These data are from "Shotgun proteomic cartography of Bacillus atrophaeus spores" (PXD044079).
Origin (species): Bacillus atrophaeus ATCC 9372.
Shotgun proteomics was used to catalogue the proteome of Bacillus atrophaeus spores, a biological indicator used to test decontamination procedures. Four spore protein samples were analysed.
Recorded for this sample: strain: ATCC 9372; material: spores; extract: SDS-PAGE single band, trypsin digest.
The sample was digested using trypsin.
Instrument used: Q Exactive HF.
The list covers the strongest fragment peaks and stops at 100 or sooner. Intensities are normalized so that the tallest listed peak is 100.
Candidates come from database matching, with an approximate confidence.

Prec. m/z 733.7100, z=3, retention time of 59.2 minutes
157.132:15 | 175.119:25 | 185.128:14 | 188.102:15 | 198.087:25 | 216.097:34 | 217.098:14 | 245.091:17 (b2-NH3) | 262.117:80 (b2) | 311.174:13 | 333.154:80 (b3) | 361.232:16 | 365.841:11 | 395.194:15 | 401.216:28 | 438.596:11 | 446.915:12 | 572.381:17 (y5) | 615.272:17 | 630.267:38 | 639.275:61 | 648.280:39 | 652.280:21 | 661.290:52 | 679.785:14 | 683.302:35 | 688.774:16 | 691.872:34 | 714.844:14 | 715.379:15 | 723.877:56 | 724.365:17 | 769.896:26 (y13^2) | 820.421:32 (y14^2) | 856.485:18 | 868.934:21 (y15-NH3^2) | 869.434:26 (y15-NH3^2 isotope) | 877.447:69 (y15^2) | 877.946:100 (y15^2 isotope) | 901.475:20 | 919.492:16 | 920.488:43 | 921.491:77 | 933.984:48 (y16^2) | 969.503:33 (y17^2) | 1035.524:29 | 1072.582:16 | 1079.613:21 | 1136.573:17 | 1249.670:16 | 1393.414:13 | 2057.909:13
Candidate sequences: {"FNAINTSENEHQIEIVGRK": "90%"}
Chemical formula: C94H151N29O32 | Theoretical neutral mass: 2198.1080 Da | Precursor mass error: +0.1 ppm | Share of listed intensity explained: 36% | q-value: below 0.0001 | Precursor neutral mass: 2198.108 Da